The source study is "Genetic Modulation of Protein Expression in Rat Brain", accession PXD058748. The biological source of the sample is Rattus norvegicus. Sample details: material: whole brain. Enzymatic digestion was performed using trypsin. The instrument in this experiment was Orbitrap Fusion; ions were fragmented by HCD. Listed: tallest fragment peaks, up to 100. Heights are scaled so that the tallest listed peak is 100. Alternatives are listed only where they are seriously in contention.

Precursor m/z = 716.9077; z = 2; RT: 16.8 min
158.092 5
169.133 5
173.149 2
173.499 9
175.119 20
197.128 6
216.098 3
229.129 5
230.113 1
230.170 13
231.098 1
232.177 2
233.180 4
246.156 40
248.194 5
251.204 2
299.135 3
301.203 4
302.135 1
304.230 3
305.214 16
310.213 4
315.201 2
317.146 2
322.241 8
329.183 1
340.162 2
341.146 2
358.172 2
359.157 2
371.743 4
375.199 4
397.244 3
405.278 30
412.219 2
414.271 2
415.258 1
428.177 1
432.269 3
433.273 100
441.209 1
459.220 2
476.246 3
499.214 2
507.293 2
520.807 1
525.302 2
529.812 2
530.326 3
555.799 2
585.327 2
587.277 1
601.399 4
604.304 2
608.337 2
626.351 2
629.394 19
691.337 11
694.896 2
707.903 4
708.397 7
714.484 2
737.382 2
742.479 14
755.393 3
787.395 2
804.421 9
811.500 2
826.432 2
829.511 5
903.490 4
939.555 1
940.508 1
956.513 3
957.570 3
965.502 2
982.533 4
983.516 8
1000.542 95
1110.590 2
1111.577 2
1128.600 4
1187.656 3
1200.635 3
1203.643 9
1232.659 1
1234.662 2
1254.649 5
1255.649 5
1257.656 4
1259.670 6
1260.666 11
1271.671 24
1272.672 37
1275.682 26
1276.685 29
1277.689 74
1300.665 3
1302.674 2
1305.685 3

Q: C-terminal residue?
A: Arginine (R)

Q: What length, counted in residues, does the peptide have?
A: A total of 10 residues.

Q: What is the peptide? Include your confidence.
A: (tmtpro)-QPVLSQTEAR
Assignment confidence: confident, 99%
Next best: n/a

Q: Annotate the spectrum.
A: 158.09 [y1-NH3], 169.13 [int. PV-CO], 175.12 [y1], 197.13 [int. PV], 216.10 [int. SQ], 229.13 [y2-NH3], 230.11 [int. QT], 231.10 [int. TE], 246.16 [y2], 299.14 [int. SQT-H2O], 302.14 [int. TEA], 305.21 [cleaved tag], 310.21 [int. PVL], 317.15 [int. SQT], 329.18 [int. LSQ], 341.15 [int. QTE-H2O], 358.17 [y3-NH3], 359.16 [int. QTE], 375.20 [y3], 397.24 [int. PVLS], 405.28 [a1], 433.27 [b1], 459.22 [y4-NH3], 476.25 [y4], 525.30 [int. PVLSQ], 530.33 [b2], 587.28 [y5-NH3], 601.40 [a3], 604.30 [y5], 626.35 [int. PVLSQT], 629.39 [b3], 691.34 [y6], 707.90 [p-H2O²⁺], 708.40 [p-NH3²⁺], 714.48 [a4], 742.48 [b4], 787.40 [y7-NH3], 804.42 [y7], 811.50 [b5-H2O], 829.51 [b5], 903.49 [y8], 939.56 [b6-H2O], 957.57 [b6], 982.53 [y9-H2O], 983.52 [y9-NH3], 1000.54 [y9], 1187.66 [b8]

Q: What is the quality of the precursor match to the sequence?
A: Computed m/z 716.9076, giving +0.1 ppm error.

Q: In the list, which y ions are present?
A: y1, y2, y3, y4, y5, y6, y7, y8 and y9.

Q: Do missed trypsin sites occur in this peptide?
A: Zero.